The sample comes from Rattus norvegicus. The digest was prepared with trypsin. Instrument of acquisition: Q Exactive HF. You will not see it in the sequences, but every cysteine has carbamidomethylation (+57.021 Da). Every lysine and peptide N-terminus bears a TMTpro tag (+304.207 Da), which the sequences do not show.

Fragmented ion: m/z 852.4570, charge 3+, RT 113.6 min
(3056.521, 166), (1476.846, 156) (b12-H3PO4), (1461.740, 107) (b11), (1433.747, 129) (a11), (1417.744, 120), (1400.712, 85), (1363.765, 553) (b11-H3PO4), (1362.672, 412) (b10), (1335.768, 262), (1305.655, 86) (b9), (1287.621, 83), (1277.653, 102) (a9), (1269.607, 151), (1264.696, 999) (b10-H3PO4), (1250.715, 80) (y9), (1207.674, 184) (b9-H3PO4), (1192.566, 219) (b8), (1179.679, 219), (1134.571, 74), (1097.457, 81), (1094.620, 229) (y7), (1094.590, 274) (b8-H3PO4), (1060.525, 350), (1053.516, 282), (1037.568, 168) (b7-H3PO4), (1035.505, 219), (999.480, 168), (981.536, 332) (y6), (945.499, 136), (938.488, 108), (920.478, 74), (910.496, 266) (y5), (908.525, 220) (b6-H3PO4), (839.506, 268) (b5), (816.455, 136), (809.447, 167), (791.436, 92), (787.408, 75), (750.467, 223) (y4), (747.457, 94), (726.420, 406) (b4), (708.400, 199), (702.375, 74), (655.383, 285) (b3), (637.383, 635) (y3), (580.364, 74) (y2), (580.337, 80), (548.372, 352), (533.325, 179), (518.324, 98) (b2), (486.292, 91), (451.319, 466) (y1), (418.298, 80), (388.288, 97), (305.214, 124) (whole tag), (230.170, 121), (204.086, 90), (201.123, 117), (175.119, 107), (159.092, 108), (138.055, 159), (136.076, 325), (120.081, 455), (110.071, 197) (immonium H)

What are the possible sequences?
1. VNHALS(ph)EGLGVIACIGEK	99%

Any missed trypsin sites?
It has none.

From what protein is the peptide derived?
Triosephosphate isomerase (Tpi1, P48500), residues 114 to 131; it is shared, with other genes numbering 3.

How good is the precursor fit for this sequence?
Since the calculated m/z is 852.4565, the error works out to +0.6 ppm.